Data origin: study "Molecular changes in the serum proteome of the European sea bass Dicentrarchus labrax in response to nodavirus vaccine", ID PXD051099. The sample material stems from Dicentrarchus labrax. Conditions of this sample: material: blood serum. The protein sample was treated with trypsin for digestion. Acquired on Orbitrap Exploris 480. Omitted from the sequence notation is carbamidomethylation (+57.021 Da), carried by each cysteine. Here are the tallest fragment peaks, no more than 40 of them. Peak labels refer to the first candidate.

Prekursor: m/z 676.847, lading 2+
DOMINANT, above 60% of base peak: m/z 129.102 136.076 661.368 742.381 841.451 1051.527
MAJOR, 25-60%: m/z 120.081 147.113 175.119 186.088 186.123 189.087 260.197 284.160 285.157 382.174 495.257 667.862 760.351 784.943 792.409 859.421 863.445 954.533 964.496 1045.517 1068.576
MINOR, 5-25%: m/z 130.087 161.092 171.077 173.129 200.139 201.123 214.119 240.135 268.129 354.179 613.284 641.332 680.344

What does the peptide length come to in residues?
Peptide length = 12 residues.

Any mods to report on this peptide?
No modifications to list.

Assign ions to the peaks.
175.119	y1 +R
661.368	y5
792.409	y6 +M
863.445	y7 +A
964.496	y8 +T
1051.527	y9 +S
189.087	b2 +TS
171.077	b2-H2O
284.160	b3-H2O
161.092	a2
120.081	immonium F

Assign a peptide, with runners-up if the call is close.
TSLSTAMPEFIR [confident]
Likely also present: QGVNLVTSYMLK (2+), giving y1 147.113, b2 186.088, y2 260.197, b3 285.157, y5 641.332, y6 742.381, y7 841.451, y8 954.533, y9 1068.576